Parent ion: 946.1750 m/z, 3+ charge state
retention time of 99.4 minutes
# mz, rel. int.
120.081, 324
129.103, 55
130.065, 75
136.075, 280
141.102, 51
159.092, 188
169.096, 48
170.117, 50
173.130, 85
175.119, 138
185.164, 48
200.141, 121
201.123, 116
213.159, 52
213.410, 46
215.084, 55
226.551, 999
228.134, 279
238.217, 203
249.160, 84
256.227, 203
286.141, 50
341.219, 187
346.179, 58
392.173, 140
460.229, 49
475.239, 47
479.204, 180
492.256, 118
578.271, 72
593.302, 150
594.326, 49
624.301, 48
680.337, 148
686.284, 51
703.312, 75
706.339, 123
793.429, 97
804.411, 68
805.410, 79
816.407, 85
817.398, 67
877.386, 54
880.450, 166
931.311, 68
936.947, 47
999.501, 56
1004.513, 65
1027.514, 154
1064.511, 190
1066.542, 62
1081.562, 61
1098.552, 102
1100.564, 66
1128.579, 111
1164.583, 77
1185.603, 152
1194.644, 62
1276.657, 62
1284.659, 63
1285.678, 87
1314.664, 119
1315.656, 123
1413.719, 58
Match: NLLPLSNAISSLDTIVSAFSLSTPYGR (fairly high, 90%)
Elemental formula: C127H206N32O41; Calculated monoisotopic mass: 2835.5018 Da; Intensity explained: 34%; Bonds covered: 12 of 26; Protein: AMP-dependent synthetase/ligase domain-containing protein (FOMPIDRAFT_1023925, S8FPD4); Residues: 277-303; Stretches of unproven order: N1-L2, P4-I15, P24-G26
Peak assignments: imm. F (120.08), imm. Y (136.08), y1 (175.12), a2 (200.14), b2 (228.13), int STP (286.14), b3 (341.22), y4 (492.26), y5 (593.30), y6 (680.34), y7 (793.43), y8 (880.45), y9 (1027.51), y10 (1098.55), y11 (1185.60), y12 (1284.66)

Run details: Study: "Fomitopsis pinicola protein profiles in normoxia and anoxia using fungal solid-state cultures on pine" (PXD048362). Origin (species): Fomitopsis pinicola. Proteolytic enzyme: trypsin. MS used: Orbitrap Exploris 480.